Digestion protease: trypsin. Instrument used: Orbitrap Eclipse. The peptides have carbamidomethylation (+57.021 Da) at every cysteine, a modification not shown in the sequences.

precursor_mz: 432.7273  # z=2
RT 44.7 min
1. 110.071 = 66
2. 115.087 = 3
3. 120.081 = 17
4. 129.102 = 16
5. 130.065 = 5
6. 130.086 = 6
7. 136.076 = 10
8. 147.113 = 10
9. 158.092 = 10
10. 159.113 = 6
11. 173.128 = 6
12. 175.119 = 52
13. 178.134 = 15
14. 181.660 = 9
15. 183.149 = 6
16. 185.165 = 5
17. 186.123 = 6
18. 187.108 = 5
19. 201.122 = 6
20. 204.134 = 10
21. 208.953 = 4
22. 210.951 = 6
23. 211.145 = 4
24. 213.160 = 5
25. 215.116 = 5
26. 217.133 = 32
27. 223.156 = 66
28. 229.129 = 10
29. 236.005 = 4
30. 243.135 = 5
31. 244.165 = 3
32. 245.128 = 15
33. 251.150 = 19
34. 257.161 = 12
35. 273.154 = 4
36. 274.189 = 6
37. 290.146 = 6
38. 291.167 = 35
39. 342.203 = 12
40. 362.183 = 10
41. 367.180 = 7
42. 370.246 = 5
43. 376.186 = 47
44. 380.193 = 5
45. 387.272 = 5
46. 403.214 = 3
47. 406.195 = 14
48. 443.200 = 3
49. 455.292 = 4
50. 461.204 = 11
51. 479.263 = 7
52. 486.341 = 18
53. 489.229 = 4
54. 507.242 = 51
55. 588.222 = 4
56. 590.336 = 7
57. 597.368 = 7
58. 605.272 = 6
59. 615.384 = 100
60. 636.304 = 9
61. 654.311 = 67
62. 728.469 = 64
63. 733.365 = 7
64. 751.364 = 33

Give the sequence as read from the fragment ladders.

With m/z 432.7273 and charge 2+, the precursor has a neutral mass of 863.440 Da.

y series (read from the C-terminus; start 19.018, water plus a proton):
y1 147.113: +128.095 = K
y2 204.134: +57.021 = G
y3 291.167: +87.033 = S
y4 406.195: +115.028 = D
y5 507.242: +101.047 = T
y6 654.311: +147.069 = F
y7 751.364: +97.053 = P
The whole peptide (MH+) lies 113.08 above the last y ion, matching L/I

With a calculated mass of 863.439 Da, IPFTDSGK is the matched peptide. Note that the steps do not separate L from I.

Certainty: 99%
Assigned peaks: 120.081 = imm F; 129.102 = y1-18; 130.086 = y1-17; 147.113 = y1; 183.149 = a2; 186.123 = y2-18; 187.108 = y2-17; 204.134 = y2; 211.145 = b2; 273.154 = y3-18; 291.167 = y3; 367.180 = y7-18^2+; 376.186 = y7^2+; 406.195 = y4; 461.204 = int PFTD; 489.229 = y5-18; 507.242 = y5; 636.304 = y6-18; 654.311 = y6; 751.364 = y7
Probably mixed in: HIEVIVR/2 at m/z 433.27, with 175.119 = y1; 251.150 = b2; 274.189 = y2; 380.193 = b3; 387.272 = y3; 479.263 = b4; 486.341 = y4; 615.384 = y5; 728.469 = y6